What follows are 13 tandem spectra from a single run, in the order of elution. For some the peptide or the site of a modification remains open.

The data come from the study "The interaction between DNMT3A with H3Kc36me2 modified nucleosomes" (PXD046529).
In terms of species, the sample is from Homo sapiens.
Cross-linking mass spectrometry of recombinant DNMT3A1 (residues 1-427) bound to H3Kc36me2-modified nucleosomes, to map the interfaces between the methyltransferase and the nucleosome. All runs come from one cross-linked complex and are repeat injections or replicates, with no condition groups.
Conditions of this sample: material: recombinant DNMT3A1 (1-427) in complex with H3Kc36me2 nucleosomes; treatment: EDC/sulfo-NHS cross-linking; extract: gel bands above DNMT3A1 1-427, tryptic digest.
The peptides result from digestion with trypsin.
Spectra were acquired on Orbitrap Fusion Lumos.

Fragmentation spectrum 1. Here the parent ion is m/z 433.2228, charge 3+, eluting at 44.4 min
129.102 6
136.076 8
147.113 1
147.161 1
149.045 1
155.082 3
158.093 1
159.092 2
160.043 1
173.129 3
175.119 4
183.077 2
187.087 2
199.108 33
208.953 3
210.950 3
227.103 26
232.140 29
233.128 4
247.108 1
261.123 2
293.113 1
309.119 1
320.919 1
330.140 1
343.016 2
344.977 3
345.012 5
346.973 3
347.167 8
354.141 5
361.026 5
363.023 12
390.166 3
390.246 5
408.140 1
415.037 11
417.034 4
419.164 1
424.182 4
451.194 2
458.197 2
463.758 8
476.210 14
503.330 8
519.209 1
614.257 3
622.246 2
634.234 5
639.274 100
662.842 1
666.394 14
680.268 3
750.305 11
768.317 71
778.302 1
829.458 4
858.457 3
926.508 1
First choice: QAGDPYYISKR (confidence 90%)
Mods: none
Error: +0.2 ppm
Backbone bonds with an ion: 6 of 10
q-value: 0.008
Protein: DNA (cytosine-5)-methyltransferase 3A (DNMT3A, Q9Y6K1)
Residues: 191-201
Matched peaks: 666.394 y5; 503.330 y4; 136.076 Y immonium; 463.758 y7^2; 354.141 b4-18; 390.246 y3; 175.119 y1; 829.458 y6; 614.257 b6-18; 451.194 b5-18; 183.077 b2-17; 926.508 y7; 158.093 y1-17; 778.302 b7-17

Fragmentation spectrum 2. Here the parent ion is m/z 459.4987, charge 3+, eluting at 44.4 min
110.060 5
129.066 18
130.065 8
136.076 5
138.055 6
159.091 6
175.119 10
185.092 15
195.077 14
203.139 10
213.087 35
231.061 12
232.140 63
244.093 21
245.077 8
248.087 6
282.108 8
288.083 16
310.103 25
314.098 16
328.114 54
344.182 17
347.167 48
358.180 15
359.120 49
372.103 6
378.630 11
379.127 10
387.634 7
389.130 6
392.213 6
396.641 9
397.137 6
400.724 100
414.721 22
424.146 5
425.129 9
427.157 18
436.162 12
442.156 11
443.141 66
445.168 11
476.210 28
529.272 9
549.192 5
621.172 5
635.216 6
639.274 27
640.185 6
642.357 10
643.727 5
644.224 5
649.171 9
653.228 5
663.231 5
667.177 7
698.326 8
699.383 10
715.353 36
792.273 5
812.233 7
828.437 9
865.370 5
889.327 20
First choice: AGDDEPEYEDGR, carrying an aluminium ion in place of three protons (+23.958 Da) at an undetermined site (confidence 90%)
Protein: DNA (cytosine-5)-methyltransferase 3A (DNMT3A, Q9Y6K1)
Residues: 277-288
Matched peaks: 232.140 y2; 359.120 b4; 347.167 y3; 476.210 y4; 639.274 y5; 244.093 b3; 889.327 y7; 129.066 b2; 288.083 GDD internal; 436.162 y7-18^2; 445.168 y7^2; 175.119 y1; 396.641 y6^2; 387.634 y6-18^2; 644.224 y11-18^2; 136.076 Y immonium; 792.273 y6; 653.228 y11^2

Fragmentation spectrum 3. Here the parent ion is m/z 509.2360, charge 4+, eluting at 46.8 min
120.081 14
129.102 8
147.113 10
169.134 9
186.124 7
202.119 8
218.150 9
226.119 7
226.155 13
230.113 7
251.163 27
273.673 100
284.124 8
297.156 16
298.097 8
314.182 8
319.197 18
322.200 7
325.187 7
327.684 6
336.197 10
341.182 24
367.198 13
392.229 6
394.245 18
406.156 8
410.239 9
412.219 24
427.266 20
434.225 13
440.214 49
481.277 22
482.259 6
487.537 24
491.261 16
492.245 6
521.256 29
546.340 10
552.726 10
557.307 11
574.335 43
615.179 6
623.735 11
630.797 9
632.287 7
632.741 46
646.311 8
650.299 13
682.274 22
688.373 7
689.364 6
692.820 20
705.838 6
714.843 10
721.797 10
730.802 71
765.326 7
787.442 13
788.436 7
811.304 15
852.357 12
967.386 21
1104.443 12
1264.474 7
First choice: AGK(+57.02)LFPVC(+57.02)HDSDESDTAK (confidence 45%) / (+57.02)-AGKLFPVC(+57.02)HDSDESDTAK (confidence 25%)
Matched peaks for the first candidate: 730.802 y13^2; 632.741 y11^2; 574.335 b5; 521.256 y5; 487.537 y13^3; 682.274 y12^2; 967.386 y9; 427.266 b4; 692.820 b12^2; 319.197 y3; 297.156 b3-17; 120.081 F immonium; 434.225 y4; 650.299 y6; 1104.443 y10; 852.357 y8; 623.735 y11-18^2; 557.307 b5-17; 147.113 y1; 552.726 y10^2; 546.340 a5; 336.197 b6^2; 721.797 y13-18^2; 218.150 y2; 410.239 b4-17; 298.097 C(+57.02)H internal; 129.102 y1-18; 314.182 b3; 765.326 y7; 632.287 y6-18; 1264.474 y11; 327.684 b6-17^2

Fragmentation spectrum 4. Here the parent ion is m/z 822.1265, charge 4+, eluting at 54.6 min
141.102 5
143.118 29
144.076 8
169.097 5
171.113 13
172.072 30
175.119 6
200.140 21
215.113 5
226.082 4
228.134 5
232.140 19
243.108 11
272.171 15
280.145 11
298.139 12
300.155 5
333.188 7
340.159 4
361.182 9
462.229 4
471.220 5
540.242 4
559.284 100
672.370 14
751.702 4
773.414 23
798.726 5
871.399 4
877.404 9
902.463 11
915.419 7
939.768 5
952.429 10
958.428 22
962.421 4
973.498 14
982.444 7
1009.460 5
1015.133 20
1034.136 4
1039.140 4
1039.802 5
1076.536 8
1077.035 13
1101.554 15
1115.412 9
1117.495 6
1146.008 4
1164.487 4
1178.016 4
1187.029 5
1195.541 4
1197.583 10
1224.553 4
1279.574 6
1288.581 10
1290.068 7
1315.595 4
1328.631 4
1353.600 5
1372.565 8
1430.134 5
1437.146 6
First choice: (+57.02)-GGAPAEGEGAAETLPEASRAVENGC(+57.02)C(+57.02)TPKEGR (confidence 35%)
Matched peaks: 172.072 b2; 1015.133 y29^3; 232.140 y2; 298.139 PAE internal; 243.108 b3; 952.429 y17-17^2; 361.182 y3; 144.076 a2; 175.119 y1; 215.113 a3; 300.155 AVE internal; 1009.460 y18^2; 540.242 b6; 340.159 b4

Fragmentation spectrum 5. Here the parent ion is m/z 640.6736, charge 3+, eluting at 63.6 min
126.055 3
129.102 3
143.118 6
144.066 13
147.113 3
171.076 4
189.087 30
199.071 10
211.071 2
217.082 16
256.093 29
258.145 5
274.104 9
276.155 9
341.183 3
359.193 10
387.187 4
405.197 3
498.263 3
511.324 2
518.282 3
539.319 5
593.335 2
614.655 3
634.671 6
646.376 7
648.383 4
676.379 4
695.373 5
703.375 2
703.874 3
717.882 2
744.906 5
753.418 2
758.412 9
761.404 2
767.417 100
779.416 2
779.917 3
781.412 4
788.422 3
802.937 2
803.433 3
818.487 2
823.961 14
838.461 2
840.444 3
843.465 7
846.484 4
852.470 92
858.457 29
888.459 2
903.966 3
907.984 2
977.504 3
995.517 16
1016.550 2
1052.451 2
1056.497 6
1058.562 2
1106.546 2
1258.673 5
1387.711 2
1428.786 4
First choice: DTGIKVTVE(-18.01)HPDKLEEK (confidence 55%) / DTGIKVT(-18.01)VEHPDKLEEK (confidence 25%)
Matched peaks for the first candidate: 767.417 y13^2; 852.470 y15^2; 189.087 a2; 858.457 y7; 256.093 b3-18; 995.517 y8; 217.082 b2; 823.961 y14^2; 199.071 b2-18; 359.193 a4; 274.104 b3; 276.155 y2; 758.412 b14^2; 843.465 y15-18^2; 646.376 y5; 634.671 precursor-18^3; 258.145 b5^2; 387.187 b4; 147.113 y1; 341.183 PDK internal; 703.874 y12^2 13C; 840.444 y7-18; 518.282 y4; 129.102 y1-18; 405.197 y3; 498.263 y8^2; 977.504 y8-18; 1387.711 y12-18; 703.375 y12^2; 1106.546 y9; 761.404 y6

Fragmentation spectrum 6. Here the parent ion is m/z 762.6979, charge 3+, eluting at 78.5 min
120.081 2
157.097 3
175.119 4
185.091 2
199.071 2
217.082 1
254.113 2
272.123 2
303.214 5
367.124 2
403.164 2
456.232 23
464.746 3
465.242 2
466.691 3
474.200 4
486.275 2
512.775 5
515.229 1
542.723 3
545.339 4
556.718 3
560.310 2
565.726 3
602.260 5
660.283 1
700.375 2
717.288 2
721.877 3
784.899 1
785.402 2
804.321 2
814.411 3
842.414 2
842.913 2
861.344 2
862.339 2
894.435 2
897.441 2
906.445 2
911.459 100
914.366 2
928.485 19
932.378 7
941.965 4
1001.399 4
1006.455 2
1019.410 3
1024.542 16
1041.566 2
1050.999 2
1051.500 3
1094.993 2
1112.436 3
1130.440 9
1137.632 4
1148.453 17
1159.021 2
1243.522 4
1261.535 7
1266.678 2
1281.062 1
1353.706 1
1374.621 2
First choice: VGEC(+57.02)DTQAASAGRAPSPTLGSPR with an M+1 precursor (confidence 25%)
Matched peaks: 911.459 y19-18^2; 1130.440 b12-17; 932.378 b9; 1001.399 b10-18; 175.119 y1; 1019.410 b10; 157.097 b2; 199.071 DT-18 internal; 914.366 b9-18; 861.344 b8; 1374.621 b14; 185.091 PS internal; 1266.678 y13; 217.082 DT internal

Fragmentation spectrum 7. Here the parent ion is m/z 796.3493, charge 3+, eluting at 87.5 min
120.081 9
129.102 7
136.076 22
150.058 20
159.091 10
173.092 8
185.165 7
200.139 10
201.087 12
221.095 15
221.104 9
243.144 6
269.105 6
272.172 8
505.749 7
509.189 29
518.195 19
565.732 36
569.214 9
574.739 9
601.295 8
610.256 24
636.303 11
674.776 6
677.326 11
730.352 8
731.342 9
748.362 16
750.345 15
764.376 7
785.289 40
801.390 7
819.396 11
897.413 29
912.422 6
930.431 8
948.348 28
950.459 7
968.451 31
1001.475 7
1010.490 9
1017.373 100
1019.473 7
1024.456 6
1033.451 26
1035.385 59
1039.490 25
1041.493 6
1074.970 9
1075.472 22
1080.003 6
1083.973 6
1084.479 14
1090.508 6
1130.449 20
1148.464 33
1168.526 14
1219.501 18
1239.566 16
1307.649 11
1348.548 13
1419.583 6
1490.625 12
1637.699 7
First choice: HMNADTDYSIAEAAFNKGETAM (confidence 99%)
Mods: none
Error: +2.3 ppm
Backbone bonds with an ion: 15 of 21
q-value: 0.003
Protein: Maltose/maltodextrin-binding periplasmic protein (malE, P0AEX9)
Residues: 229-250
Matched peaks: 1017.373 b9-18; 1035.385 b9; 785.289 b7; 565.732 b10-18^2; 1148.464 b10; 968.451 y9; 897.413 y8; 509.189 b9-18^2; 948.348 b8; 1033.451 b19^2; 1039.490 y10; 610.256 b11^2; 136.076 Y immonium; 150.058 y1; 1130.449 b10-18; 518.195 b9^2; 1219.501 b11; 1239.566 y12; 221.095 y2; 750.345 y7; 1084.479 b20^2 13C; 1168.526 y11; 1348.548 b12; 201.087 AE internal; 1490.625 b14; 636.303 y6; 569.214 b5; 574.739 b10^2; 120.081 F immonium; 1074.970 b20-18^2; 173.092 TA internal; 1637.699 b15; 243.144 NK internal; 269.105 b2; 674.776 b12^2; 1419.583 b13; 1083.973 b20^2

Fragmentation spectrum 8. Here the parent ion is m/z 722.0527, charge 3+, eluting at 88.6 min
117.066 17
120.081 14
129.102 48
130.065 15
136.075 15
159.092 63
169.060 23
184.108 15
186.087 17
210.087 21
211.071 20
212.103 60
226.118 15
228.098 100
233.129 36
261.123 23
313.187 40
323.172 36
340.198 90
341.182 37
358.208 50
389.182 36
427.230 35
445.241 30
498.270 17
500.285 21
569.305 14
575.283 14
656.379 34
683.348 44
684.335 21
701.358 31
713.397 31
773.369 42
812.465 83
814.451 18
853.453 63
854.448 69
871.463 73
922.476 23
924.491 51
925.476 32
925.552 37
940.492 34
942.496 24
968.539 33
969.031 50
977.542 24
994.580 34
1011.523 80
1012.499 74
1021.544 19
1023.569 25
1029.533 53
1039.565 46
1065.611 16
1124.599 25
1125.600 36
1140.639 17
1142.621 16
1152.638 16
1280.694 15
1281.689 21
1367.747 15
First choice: unknown

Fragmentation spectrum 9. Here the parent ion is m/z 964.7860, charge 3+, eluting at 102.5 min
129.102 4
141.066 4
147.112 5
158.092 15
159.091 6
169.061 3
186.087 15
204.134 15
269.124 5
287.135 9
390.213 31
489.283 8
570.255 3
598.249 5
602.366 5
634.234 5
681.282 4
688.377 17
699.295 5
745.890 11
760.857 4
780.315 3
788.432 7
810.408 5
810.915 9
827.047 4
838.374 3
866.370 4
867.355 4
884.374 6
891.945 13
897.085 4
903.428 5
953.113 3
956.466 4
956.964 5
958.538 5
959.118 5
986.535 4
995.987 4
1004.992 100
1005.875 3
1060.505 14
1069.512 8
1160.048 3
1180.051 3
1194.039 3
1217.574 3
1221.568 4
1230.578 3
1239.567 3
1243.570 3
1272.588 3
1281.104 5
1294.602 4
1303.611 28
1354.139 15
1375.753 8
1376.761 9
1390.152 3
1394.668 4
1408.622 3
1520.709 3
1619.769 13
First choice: NATKAGD(-18.01)DEPEYEDGRGFGIGELVWGK (confidence 30%) / NATKAGDD(-18.01)EPEYEDGRGFGIGELVWGK (confidence 30%) / NATKAGDDE(-18.01)PEYEDGRGFGIGELVWGK (confidence 30%)
Protein: DNA (cytosine-5)-methyltransferase 3A (DNMT3A, Q9Y6K1)
Residues: 273-299
Matched peaks for the first candidate: 1004.992 y18^2; 390.213 y3; 1303.611 y24^2; 688.377 y13^2; 1354.139 y25^2; 204.134 y2; 186.087 b2; 158.092 a2; 1060.505 y19-18^2; 891.945 y16^2; 745.890 y14^2; 810.915 y15^2 13C; 1376.761 y13 13C; 287.135 b3; 1375.753 y13; 489.283 y4; 1069.512 y19^2; 788.432 y7; 884.374 b9; 159.091 W immonium; 634.234 PEYED internal; 810.408 y15^2; 956.964 y17^2 13C; 147.112 y1; 958.538 y9; 269.124 b3-18; 602.366 y5; 959.118 precursor-17^3; 1294.602 y24-18^2; 995.987 y18-18^2; 129.102 y1-18; 956.466 y17^2; 866.370 b9-18; 867.355 b9-17; 1239.567 y23^2; 169.061 b2-17; 1243.570 b24-17^2

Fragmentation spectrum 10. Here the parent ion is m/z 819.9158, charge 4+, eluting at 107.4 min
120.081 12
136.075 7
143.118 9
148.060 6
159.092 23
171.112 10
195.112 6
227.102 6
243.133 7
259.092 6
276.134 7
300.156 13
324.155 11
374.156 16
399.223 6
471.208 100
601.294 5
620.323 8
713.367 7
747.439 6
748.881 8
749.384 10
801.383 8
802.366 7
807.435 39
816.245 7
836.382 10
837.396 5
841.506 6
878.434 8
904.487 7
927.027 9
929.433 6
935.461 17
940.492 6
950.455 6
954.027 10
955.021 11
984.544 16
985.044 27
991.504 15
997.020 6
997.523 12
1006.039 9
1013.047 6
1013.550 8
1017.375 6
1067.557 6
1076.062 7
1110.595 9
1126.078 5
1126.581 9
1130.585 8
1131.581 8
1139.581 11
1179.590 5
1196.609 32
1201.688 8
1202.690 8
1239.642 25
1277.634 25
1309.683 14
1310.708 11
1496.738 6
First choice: AVEVQNKPMIEWALGGFQPSGPK(+42.01)GLEPPEE (confidence 90%)
Mods: acetylation on K23
Error: +5.1 ppm
Backbone bonds with an ion: 10 of 29
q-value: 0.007
Protein: DNA (cytosine-5)-methyltransferase 3A (DNMT3A, Q9Y6K1)
Residues: 398-427
Matched peaks: 471.208 y4; 1239.642 b11; 159.092 W immonium; 374.156 y3; 991.504 b18-17^2; 300.156 b3; 120.081 F immonium; 324.155 EPP internal; 749.384 b13^2 13C; 171.112 b2; 143.118 a2; 1110.595 b10; 748.881 b13^2; 620.323 b11^2; 713.367 b12^2; 148.060 y1; 399.223 b4; 259.092 y2-18

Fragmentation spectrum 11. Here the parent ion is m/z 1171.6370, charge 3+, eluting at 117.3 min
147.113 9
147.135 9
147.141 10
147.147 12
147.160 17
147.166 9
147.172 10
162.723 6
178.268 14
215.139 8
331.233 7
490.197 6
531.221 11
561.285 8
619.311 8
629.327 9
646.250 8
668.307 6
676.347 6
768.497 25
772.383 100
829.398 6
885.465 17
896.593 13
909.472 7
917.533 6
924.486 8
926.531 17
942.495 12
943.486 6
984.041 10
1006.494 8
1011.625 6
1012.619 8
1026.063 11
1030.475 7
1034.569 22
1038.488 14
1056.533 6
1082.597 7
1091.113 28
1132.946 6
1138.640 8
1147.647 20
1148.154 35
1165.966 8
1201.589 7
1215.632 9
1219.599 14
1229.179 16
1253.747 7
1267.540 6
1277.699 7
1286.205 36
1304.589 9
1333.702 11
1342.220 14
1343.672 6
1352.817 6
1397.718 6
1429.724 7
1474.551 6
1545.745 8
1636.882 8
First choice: E(-18.01)LAKEFLENYLLTDEGLEAVNKDKPLGAVALK (confidence 15%) / ELAKE(-18.01)FLENYLLTDEGLEAVNKDKPLGAVALK (confidence 10%) / ELAKEFLE(-18.01)NYLLTDEGLEAVNKDKPLGAVALK (confidence 10%)
Matched peaks for the first candidate: 1286.205 y24^2; 1148.154 y22^2 13C; 1091.113 y21^2; 768.497 y8; 1034.569 y20^2; 1147.647 y22^2; 926.531 y18^2; 1229.179 y23^2; 1219.599 b10; 1342.220 y25-17^2; 896.593 y9; 942.495 b8; 1026.063 y20-17^2; 984.041 y19^2; 147.113 y1; 215.139 LT internal; 1138.640 y22-18^2; 1165.966 precursor-17^3; 924.486 b8-18; 1082.597 y21-17^2; 331.233 y3; 1277.699 y24-17^2; 1201.589 b10-18; 1253.747 y12; 1056.533 b9; 1011.625 y10; 1352.817 y13; 917.533 y18-18^2

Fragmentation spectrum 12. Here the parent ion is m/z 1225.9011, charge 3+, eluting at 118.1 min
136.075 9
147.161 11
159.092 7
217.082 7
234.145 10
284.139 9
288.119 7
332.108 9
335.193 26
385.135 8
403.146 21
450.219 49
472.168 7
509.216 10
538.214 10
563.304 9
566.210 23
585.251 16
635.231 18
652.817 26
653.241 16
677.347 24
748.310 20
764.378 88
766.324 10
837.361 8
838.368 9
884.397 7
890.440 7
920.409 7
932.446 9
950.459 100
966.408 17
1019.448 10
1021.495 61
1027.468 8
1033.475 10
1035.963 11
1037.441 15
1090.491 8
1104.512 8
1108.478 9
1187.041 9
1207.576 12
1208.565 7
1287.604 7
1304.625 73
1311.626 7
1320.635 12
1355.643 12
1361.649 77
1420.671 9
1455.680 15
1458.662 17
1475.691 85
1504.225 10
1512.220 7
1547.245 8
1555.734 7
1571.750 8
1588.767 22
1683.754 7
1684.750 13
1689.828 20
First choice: ADTDYSIAEAAFNKGETAMTINGPWAWSNIDTSK (confidence 99%)
Mods: none
Error: -0.6 ppm
Backbone bonds with an ion: 24 of 33
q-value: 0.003
Protein: Maltose/maltodextrin-binding periplasmic protein (malE, P0AEX9)
Residues: 232-265
Matched peaks: 950.459 y8; 764.378 y7; 1475.691 y13; 1361.649 y12; 1304.625 y11; 1021.495 y9; 450.219 y4; 652.817 y11^2; 335.193 y3; 677.347 y6; 566.210 b5; 1588.767 y14; 403.146 b4; 748.310 b7-18; 1689.828 y15; 635.231 b6-18; 1458.662 y13-17; 966.408 b9; 653.241 b6; 1455.680 y27^2; 1037.441 b10; 1684.750 b16 13C; 1207.576 y10; 1355.643 y25^2; 538.214 a5; 234.145 y2; 766.324 b7; 332.108 DTD internal; 136.075 Y immonium; 284.139 PW internal; 1108.478 b11; 563.304 y5; 932.446 y8-18; 837.361 b8; 1571.750 y14-17; 385.135 b4-18; 1547.245 y29-17^2; 1311.626 y24-17^2; 1555.734 y29^2; 1683.754 b16; 288.119 b3; 1287.604 y11-17; 1512.220 y28^2; 217.082 DT internal

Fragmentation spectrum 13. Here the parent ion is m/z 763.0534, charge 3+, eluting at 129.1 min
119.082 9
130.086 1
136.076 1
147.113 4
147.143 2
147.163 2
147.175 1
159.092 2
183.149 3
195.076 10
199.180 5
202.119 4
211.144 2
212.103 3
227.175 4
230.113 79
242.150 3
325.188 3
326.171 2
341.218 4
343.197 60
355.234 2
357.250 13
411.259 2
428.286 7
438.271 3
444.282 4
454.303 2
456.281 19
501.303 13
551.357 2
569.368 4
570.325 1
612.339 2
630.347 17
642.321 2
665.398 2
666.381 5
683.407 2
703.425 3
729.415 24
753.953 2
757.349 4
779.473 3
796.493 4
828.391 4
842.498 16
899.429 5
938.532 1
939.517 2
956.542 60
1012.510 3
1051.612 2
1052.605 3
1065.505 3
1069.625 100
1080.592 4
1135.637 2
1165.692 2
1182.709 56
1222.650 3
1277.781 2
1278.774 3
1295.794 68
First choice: LQEPYFTWPLIAADGGYAFK (confidence 90%)
Mods: none
Error: +1.0 ppm
Backbone bonds with an ion: 8 of 19
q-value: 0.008
Protein: Maltose/maltodextrin-binding periplasmic protein (malE, P0AEX9)
Residues: 177-196
Matched peaks: 343.197 a3; 899.429 y9; 147.113 y1; 757.349 y7; 828.391 y8; 1012.510 y10; 1065.505 b8; 1222.650 y12; 242.150 b2; 159.092 W immonium; 642.321 y6; 136.076 Y immonium; 130.086 y1-17